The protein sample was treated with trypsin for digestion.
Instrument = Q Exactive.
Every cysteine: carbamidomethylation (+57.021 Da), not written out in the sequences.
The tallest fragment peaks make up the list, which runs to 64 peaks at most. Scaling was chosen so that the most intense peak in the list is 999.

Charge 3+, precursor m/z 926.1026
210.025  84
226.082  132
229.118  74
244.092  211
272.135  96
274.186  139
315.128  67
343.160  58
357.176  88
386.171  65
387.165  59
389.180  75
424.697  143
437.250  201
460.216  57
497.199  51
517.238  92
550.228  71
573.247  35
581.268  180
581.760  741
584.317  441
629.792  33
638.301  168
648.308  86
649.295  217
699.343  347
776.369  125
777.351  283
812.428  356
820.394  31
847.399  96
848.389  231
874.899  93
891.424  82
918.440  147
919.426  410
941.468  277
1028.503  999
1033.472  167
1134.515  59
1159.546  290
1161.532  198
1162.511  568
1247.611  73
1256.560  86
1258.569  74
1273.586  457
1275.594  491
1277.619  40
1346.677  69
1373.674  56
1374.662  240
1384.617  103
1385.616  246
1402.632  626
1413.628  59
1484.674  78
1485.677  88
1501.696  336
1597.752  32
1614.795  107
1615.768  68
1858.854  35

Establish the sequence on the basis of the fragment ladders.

Neutral mass 2775.286 Da (precursor m/z 926.1026, 3+).

y ladder, starting at 19.018 for water plus a proton, read from the C-terminus:
y2 274.186: +255.168 = tentatively R + V, order unknown
y3 437.250: +163.064 = Y
y4 584.317: +147.067 = F
y5 699.343: +115.026 = D
y6 812.428: +113.085 = L/I
y7 941.468: +129.040 = E
y8 1028.503: +87.035 = S
y9 1159.546: +131.043 = M
y10 1273.586: +114.040 = N
y11 1402.632: +129.046 = E
y12 1501.696: +99.064 = V
y13 1614.795: +113.099 = L/I
Going from the last y ion to the whole peptide (MH+): 1161.50 = a stretch that the mass alone does not identify

b series from the N-terminal end, starting value H+ (1.007):
b2 272.135: +271.128 = tentatively D + R, order unknown
b3 387.165: +115.030 = D
b4 550.228: +163.063 = Y
b5 649.295: +99.067 = V
b6 777.351: +128.056 = Q
b7 848.389: +71.038 = A
b8 919.426: +71.037 = A
b9 1033.472: +114.046 = N
b10 1162.511: +129.039 = E
b11 1275.594: +113.083 = L/I
b12 1374.662: +99.068 = V

What the steps support is <271.128>DYVQAANELVENMSELDFY<255.168>; they leave the rest open. Read L as L or I.

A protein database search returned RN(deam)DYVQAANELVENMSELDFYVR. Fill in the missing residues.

RN(deam) weighs 271.128, for the gap of 271.128.
VR weighs 255.170, for the gap of 255.168.
Calculated mass 2775.281 Da; observed 2775.286 Da.

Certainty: 0.99
Fragment matches: 1028.503 y8; 581.760 b10 2+; 1402.632 y11; 1162.511 b10; 1275.594 b11; 1273.586 y10; 584.317 y4; 919.426 b8; 812.428 y6; 699.343 y5; 1501.696 y12; 1159.546 y9; 777.351 b6; 941.468 y7; 1374.662 b12; 848.389 b7; 649.295 b5; 244.092 internal NE; 437.250 y3; 638.301 b11 2+; 1033.472 b9; 424.697 b7 2+; 274.186 y2; 226.082 internal NE-H2O; 1614.795 y13; 1384.617 y11-H2O; 272.135 b2; 874.899 b15 2+; 517.238 b9 2+; 1485.677 y12-NH3 isotope; 357.176 internal NEL; 1256.560 y10-NH3; 1484.674 y12-NH3; 389.180 b6 2+; 1258.569 b11-NH3; 229.118 internal VE; 550.228 b4; 1346.677 a12; 315.128 internal ANE; 1134.515 a10; 387.165 b3; 343.160 internal VEN; 460.216 b8 2+; 573.247 b10-NH3 2+; 629.792 b11-NH3 2+; 1597.752 y13-NH3; 820.394 a7